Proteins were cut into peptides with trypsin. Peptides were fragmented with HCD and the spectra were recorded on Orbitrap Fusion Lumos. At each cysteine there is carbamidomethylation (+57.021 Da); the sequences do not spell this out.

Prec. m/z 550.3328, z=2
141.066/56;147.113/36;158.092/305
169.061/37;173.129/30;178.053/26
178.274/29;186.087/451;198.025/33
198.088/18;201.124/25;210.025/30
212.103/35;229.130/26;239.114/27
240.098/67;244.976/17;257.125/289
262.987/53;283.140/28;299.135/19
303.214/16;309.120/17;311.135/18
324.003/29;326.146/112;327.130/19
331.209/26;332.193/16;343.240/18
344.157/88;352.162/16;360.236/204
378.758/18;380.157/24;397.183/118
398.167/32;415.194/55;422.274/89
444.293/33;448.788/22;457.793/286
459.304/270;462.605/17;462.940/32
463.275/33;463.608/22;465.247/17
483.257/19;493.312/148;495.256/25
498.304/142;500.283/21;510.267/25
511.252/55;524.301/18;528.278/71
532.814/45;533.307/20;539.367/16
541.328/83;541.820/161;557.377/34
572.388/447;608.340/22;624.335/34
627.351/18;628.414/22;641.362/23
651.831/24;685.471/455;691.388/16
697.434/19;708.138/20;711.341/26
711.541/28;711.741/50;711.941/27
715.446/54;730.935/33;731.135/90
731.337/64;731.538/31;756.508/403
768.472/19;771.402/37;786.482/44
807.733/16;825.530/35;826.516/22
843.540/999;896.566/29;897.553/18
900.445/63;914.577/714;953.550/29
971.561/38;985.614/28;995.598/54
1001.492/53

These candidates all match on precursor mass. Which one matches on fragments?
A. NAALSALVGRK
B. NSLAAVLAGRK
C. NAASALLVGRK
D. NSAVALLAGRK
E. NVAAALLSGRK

C - NAASALLVGRK.

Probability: 0.99
Identified fragments: 147.113 y1; 158.092 a2; 169.061 b2-NH3; 186.087 b2; 229.130 a3; 239.114 b3-H2O; 240.098 b3-NH3; 257.125 b3; 303.214 y2; 326.146 b4-H2O; 327.130 b4-NH3; 343.240 y6^2; 344.157 b4; 360.236 y3; 378.758 y7^2; 397.183 b5-H2O; 398.167 b5-NH3; 415.194 b5; 422.274 y8^2; 448.788 y9-H2O^2; 457.793 y9^2; 459.304 y4; 493.312 y10^2; 500.283 a6; 510.267 b6-H2O; 511.252 b6-NH3; 528.278 b6; 541.328 precursor-H2O^2; 541.820 precursor-NH3^2; 572.388 y5; 624.335 b7-NH3; 641.362 b7; 685.471 y6; 756.508 y7; 825.530 y8-H2O; 826.516 y8-NH3; 843.540 y8; 896.566 y9-H2O; 897.553 y9-NH3; 914.577 y9; 953.550 b10; 985.614 y10